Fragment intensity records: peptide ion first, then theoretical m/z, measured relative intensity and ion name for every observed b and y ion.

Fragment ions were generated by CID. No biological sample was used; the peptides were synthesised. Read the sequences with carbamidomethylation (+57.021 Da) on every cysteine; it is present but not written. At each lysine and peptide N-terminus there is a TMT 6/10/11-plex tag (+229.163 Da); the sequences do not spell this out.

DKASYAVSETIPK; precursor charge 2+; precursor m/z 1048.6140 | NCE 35
345.197	40	b1
376.276	110	y1
473.328	999	y2
547.816	50	b6²⁺
586.413	50	y3
597.350	80	b7²⁺
640.866	50	b8²⁺
687.460	80	y4
702.455	50	b2
705.387	90	b9²⁺
755.911	180	b10²⁺
773.492	80	b3
812.453	20	b11²⁺
816.503	30	y5
860.524	60	b4
876.519	689	y12²⁺
903.535	160	y6
1002.603	80	y7
1023.588	80	b5
1073.640	40	y8
1094.625	140	b6
1193.693	220	b7
1236.704	40	y9
1280.725	70	b8
1323.736	40	y10
1394.773	50	y11
1409.768	160	b9
1510.815	240	b10
1623.899	529	b11
1720.952	40	b12
1752.031	50	y12

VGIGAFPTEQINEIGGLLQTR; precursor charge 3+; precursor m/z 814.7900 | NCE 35
276.167	146	y2
315.700	42	y5²⁺
329.239	146	b1
386.260	125	b2
404.225	375	y3
429.264	42	y8²⁺
493.785	21	y9²⁺
499.344	208	b3
517.309	520	y4
550.807	62	y10²⁺
556.366	42	b4
607.349	62	y11²⁺
627.403	291	b5
630.393	208	y5
687.415	520	y6
735.899	83	y13²⁺
744.436	999	y7
774.471	895	b6
786.423	375	y14²⁺
834.949	187	y15²⁺
857.520	416	y8
871.524	83	b7
908.484	83	y16²⁺
944.002	62	y17²⁺
972.572	104	b8
986.563	104	y9
1029.055	21	y19²⁺
1057.566	62	y20²⁺
1100.606	250	y10
1101.614	229	b9
1213.690	42	y11
1229.673	104	b10
1341.749	83	y12
1342.757	208	b11
1456.800	42	b12
1470.791	62	y13
1585.842	42	b13
1698.926	42	b14

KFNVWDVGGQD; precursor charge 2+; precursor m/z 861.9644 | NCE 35
376.146	10	y4
475.215	40	y5
567.347	80	b5²⁺
587.428	80	b1
590.242	20	y6
624.861	999	b6²⁺
674.395	300	b7²⁺
702.906	280	b8²⁺
731.416	130	b9²⁺
734.497	40	b2
776.321	50	y7
795.446	549	b10²⁺
848.539	50	b3
947.608	130	b4
1133.687	100	b5
1136.501	10	y10
1248.714	140	b6
1347.782	50	b7
1404.804	20	b8
1461.825	30	b9

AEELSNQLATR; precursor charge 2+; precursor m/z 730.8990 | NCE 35
276.167	30	y2
301.207	240	b1
347.204	100	y3
430.250	599	b2
460.288	110	y4
559.292	999	b3
588.346	100	y5
672.377	689	b4
702.389	170	y6
759.409	290	b5
789.421	500	y7
873.452	230	b6
902.505	819	y8
1001.510	589	b7
1031.548	649	y9
1114.594	360	b8
1160.591	460	y10
1185.631	300	b9
1286.679	270	b10

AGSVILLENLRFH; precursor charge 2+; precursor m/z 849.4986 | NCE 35
301.207	100	b1
303.145	50	y2
358.229	50	b2
445.261	250	b3
544.329	400	b4
572.330	50	y4
657.413	500	b5
686.373	350	y5
698.430	999	b11²⁺
770.497	500	b6
771.964	500	b12²⁺
815.416	200	y6
883.581	250	b7
928.500	300	y7
1012.624	350	b8
1041.584	400	y8
1126.667	150	b9
1154.668	350	y9
1239.751	100	b10
1253.736	100	y10
1340.769	50	y11
1397.790	150	y12
1542.921	200	b12